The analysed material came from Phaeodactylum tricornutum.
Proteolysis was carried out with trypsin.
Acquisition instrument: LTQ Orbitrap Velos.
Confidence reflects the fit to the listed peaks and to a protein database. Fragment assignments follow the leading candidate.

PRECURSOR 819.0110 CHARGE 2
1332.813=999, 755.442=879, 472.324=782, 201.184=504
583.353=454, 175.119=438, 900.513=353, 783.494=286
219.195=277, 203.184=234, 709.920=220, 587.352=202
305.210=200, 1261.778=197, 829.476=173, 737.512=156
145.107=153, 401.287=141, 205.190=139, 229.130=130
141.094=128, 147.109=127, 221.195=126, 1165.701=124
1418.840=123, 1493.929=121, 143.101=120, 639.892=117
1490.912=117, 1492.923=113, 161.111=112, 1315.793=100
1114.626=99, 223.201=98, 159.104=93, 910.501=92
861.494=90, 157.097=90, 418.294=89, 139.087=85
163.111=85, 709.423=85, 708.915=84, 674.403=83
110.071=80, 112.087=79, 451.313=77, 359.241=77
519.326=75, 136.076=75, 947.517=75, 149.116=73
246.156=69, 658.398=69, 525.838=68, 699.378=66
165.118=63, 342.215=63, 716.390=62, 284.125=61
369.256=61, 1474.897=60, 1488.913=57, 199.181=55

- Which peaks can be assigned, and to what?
  246.156 y2+, 359.241 y3+, 472.324 y4+, 587.352 y5+, 716.390 y6+, 829.476 y7+, 900.513 y8+, 737.512 b1+, 525.838 b4++, 1165.701 b5+, 583.353 b5++, 639.892 b6++, 229.130 y2-NH3+, 342.215 y3-NH3+, 112.087 imm. R-NH3, 305.210 intact tag

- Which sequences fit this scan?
  [+304.2054]-K[+304.2054]ALEDLLRA
Confidence in the match: near certain, 99%
Alternative assignments: none in contention